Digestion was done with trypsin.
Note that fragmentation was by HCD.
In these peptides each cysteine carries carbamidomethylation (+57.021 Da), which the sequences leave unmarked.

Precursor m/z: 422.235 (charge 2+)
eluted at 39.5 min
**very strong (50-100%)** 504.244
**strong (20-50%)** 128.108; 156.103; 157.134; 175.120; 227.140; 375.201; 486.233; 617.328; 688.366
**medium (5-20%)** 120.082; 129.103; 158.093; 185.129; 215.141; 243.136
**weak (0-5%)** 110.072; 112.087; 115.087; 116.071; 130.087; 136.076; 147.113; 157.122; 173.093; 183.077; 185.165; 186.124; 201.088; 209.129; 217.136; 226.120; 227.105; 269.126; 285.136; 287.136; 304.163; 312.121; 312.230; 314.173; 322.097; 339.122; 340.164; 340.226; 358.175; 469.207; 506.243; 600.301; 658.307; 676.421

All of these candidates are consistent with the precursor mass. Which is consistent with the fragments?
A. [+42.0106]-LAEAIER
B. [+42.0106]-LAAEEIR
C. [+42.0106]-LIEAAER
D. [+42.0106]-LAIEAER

D, i.e. [+42.0106]-LAIEAER. Per candidate, the matched b and y ions number 6 for A, 5 for B, 5 for C and 9 for D.

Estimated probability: 99%
Annotated peaks: y1 175.120, y2 304.163, y3 375.201, y4 504.244, y5 617.328, y6 688.366, b1 156.103, b2 227.140, b3 340.226, y1-NH3 158.093, y2-NH3 287.136, y3-NH3 358.175, y4-H2O 486.233, y5-NH3 600.301, b2-H2O 209.129, a1 128.108, a3 312.230, internal AI-CO 157.134, internal EA-CO 173.093, internal EA-H2O 183.077, internal AI 185.129, internal EA 201.088, internal IE-CO 215.141, internal IE 243.136, internal AIE 314.173, R-NH3 immonium 112.087